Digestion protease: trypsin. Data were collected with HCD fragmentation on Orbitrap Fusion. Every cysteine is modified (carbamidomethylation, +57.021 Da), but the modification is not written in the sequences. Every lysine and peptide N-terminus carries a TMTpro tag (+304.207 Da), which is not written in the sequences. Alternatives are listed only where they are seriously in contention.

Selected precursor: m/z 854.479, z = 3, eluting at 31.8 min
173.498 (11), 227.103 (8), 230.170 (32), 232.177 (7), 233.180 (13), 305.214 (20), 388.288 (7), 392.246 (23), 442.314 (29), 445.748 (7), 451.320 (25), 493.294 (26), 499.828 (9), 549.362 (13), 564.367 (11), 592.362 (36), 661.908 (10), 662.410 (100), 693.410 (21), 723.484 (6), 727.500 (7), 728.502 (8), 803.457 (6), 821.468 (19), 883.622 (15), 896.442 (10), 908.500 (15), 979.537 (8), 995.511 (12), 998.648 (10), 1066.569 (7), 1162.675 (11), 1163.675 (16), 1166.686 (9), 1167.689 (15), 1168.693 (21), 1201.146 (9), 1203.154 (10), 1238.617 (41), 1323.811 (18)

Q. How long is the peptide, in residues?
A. The peptide is 16 residues long.

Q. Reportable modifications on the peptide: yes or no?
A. No, nothing to report.

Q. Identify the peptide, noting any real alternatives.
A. STVTQSASGDPEVDKK
Probability correct: 0.99

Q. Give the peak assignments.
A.
internal-PE 227.103
whole tag 305.214
b1 392.246
y2++ 442.314
y1 451.320
b2 493.294
y3++ 499.828
y4++ 549.362
a3 564.367
b3 592.362
y6++ 662.410
b4 693.410
b5-H2O 803.457
b5 821.468
y2 883.622
b6 908.500
b7 979.537
y3 998.648
b8 1066.569
b10 1238.617
y6 1323.811

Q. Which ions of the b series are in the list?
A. b1, b2, b3, b4, b5, b6, b7, b8 and b10.

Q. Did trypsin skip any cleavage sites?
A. 1, after K15.